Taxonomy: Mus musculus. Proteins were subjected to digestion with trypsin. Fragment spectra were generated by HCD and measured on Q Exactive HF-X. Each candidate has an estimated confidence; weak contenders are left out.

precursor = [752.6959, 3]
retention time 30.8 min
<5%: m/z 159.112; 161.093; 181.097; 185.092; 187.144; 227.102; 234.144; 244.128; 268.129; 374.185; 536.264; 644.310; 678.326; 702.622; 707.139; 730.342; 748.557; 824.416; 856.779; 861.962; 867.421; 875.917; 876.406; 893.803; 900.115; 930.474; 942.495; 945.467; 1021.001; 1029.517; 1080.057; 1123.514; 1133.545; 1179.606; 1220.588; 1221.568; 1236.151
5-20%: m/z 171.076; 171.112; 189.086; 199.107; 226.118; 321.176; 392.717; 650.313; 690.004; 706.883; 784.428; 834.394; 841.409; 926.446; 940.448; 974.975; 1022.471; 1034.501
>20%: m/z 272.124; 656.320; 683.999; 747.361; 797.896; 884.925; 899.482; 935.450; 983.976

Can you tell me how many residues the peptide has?
The peptide is 22 residues long.

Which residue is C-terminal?
Lysine, i.e. K.

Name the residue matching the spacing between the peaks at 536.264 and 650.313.
A difference of 114.049 is observed; it matches asparagine (N), residue mass 114.043.

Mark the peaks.
y2 234.144, y3 321.176, y3 2+ 161.093, y5 536.264, y6 650.313, y7 747.361, y7 2+ 374.185, y8 834.394, y9 935.450, y10 1022.471, y11 1123.514, y15 2+ 797.896, y16 2+ 841.409, y17 2+ 884.925, y19 2+ 983.976, y19 3+ 656.320, y20 2+ 1034.501, y20 3+ 690.004, b2 189.086, b11 1133.545, y7-NH3 730.342, y17-H2O 2+ 875.917, y17-NH3 2+ 876.406, y18-H2O 2+ 926.446, y19-H2O 2+ 974.975, b2-H2O 171.076, b3-H2O 272.124, int(TP-CO) 171.112, int(TP-H2O) 181.097, int(SP) 185.092, int(TP) 199.107

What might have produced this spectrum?
STTPTSSPFRATSTSPNSQSSK
Confidence: 0.99